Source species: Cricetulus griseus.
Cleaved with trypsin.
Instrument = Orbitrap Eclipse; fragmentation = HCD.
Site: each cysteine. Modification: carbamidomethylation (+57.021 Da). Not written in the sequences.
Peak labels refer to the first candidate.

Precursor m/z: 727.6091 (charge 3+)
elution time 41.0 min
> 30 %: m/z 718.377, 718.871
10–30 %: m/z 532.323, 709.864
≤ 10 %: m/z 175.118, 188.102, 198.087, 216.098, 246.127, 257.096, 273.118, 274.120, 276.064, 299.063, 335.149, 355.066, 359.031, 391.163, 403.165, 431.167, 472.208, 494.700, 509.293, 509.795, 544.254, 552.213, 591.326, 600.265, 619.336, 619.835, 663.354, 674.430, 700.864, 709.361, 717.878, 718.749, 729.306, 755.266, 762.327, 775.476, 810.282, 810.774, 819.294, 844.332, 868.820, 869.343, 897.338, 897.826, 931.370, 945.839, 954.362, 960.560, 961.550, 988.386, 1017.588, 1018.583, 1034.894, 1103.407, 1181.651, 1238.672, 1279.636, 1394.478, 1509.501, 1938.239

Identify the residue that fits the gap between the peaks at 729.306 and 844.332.
The separation is 115.026, consistent with aspartate (D) at residue mass 115.027.

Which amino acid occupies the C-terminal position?
Arginine (R).

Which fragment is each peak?
954.362 -> y(17)++, 175.118 -> y(1)+, 810.774 -> y(14)-NH3++, 988.386 -> y(9)+, 1103.407 -> y(10)+, 274.120 -> b(2)+, 819.294 -> y(14)++, 810.282 -> y(14)-H2O++, 897.338 -> y(16)++, 600.265 -> y(5)+, 729.306 -> y(6)+, 1509.501 -> y(13)+, 246.127 -> a(2)+, 472.208 -> y(3)+, 335.149 -> y(2)+, 945.839 -> y(17)-NH3++, 868.820 -> y(15)++, 494.700 -> y(9)++, 755.266 -> y(13)++, 931.370 -> y(8)+, 844.332 -> y(7)+, 544.254 -> b(5)+, 431.167 -> CNGV internal, 1394.478 -> y(12)+, 552.213 -> y(10)++

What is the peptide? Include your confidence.
LCNGVQDCMDGSDEGAHCR
Certainty: very strong, 99%

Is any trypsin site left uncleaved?
There are none.

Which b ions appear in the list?
b2 and b5.

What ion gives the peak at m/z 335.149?
The identity of the m/z 335.149 peak is y(2)+: the last 2 residues (CR), charge 1+.

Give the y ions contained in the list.
y1, y2, y3, y5, y6, y7, y8, y9, y10, y12, y13, y14, y15, y16 and y17.